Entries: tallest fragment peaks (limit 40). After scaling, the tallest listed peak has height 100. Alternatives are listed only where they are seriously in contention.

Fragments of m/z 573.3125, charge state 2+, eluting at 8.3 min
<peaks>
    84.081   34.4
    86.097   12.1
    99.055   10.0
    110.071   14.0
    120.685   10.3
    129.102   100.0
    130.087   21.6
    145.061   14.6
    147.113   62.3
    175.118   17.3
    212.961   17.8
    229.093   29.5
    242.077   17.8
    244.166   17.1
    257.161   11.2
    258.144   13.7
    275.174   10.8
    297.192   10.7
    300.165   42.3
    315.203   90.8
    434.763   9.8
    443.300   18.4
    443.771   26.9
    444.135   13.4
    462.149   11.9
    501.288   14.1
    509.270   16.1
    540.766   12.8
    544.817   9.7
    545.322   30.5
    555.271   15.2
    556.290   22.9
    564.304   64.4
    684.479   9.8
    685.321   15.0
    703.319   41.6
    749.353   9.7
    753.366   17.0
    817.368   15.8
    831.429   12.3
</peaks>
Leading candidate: GSDSDKLKPAK
Match probability: 0.99
Share of listed intensity explained: 64%
Bond coverage: 6 of 10
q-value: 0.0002
Neutral mass: 1144.610 Da
Order taken from the database: G1-S2, S4-D5, K6-L7, P9-A10
Peak annotations:
<peaks>
    84.081   34.4 <imm. K-NH3>
    86.097   12.1 <imm. L/I>
    99.055   10.0 <n/a>
    110.071   14.0 <n/a>
    120.685   10.3 <n/a>
    129.102   100.0 <y1-H2O>
    130.087   21.6 <y1-NH3>
    145.061   14.6 <b2>
    147.113   62.3 <y1>
    175.118   17.3 <n/a>
    212.961   17.8 <n/a>
    229.093   29.5 <n/a>
    242.077   17.8 <b3-H2O>
    244.166   17.1 <n/a>
    257.161   11.2 <n/a>
    258.144   13.7 <n/a>
    275.174   10.8 <n/a>
    297.192   10.7 <y3-H2O>
    300.165   42.3 <n/a>
    315.203   90.8 <y3>
    434.763   9.8 <y8-H2O(2+)>
    443.300   18.4 <y4>
    443.771   26.9 <y8(2+)>
    444.135   13.4 <b5-H2O>
    462.149   11.9 <b5>
    501.288   14.1 <y9(2+)>
    509.270   16.1 <n/a>
    540.766   12.8 <n/a>
    544.817   9.7 <n/a>
    545.322   30.5 <n/a>
    555.271   15.2 <n/a>
    556.290   22.9 <n/a>
    564.304   64.4 <p-H2O(2+)>
    684.479   9.8 <y6>
    685.321   15.0 <b7-H2O>
    703.319   41.6 <b7>
    749.353   9.7 <n/a>
    753.366   17.0 <n/a>
    817.368   15.8 <n/a>
    831.429   12.3 <b8>
</peaks>

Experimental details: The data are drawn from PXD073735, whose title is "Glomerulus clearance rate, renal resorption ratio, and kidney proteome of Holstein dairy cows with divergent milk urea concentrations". Organism of origin: Bos taurus. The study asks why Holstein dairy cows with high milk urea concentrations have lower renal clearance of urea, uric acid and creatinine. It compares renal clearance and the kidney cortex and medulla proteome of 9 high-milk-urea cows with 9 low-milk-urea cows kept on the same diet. Conditions of this sample: strain: German Holstein; material: kidney cortex and medulla; medium: total mixed ration, 15% crude protein. Enzymatic digestion was performed using trypsin. Spectra from Q Exactive HF.